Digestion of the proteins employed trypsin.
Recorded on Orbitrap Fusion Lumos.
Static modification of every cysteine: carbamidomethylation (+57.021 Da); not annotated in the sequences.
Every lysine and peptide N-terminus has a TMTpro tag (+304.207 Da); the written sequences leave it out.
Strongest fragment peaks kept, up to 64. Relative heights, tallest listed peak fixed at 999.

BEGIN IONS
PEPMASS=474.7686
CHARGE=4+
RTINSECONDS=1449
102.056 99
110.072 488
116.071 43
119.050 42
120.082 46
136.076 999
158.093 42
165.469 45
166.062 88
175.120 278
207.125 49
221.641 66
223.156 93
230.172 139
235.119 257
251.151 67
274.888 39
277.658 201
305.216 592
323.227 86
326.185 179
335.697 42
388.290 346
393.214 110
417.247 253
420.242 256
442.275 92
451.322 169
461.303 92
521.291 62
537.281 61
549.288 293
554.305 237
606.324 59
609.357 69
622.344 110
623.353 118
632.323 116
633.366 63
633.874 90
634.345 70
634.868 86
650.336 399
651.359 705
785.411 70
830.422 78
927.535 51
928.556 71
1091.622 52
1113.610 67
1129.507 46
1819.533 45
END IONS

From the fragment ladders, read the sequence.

The precursor is at m/z 474.7686, its charge is 4+, and its neutral mass is 1895.045 Da.

y series (read from the C-terminus; start 19.018, water plus a proton):
y1 175.120: +156.102 = R
y3 417.247: +242.127 = tentatively E + L/I, order unknown
y4 554.305: +137.058 = H
y5 651.359: +97.054 = P
The last y ion falls 1244.69 short of MH+, which corresponds to an unresolved gap

b-ion series, N-terminus onward, starting at 1.007 (a proton):
b1 420.242: +419.235 = D with the terminal +304.21
b2 549.288: +129.046 = E
b3 650.336: +101.048 = T

From b 650.336, y 651.359 and the neutral mass: 595.36 = tentatively K(+304.21) + Y, order unknown

Sequence with mass gaps: DET[595.36 Da]PH[242.127 Da]R.

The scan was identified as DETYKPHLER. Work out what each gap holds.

YK[+304.2071] accounts for the 595.36 gap (calc. 595.365).
LE accounts for the 242.127 gap (calc. 242.127).
Its calculated mass is 1895.040 Da, and the precursor gives 1895.045.

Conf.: high, 99%
Ions assigned:
102.056 → immonium E
110.072 → immonium H
136.076 → immonium Y
158.093 → y1-NH3
175.120 → y1
207.125 → int PH-CO
223.156 → int HL-CO
235.119 → int PH
251.151 → int HL
277.658 → y4(2+)
305.216 → cleaved tag
326.185 → y5(2+)
417.247 → y3
420.242 → b1
521.291 → a2
537.281 → y4-NH3
549.288 → b2
554.305 → y4
622.344 → a3
623.353 → b5(2+)
632.323 → b3-H2O
650.336 → b3
651.359 → y5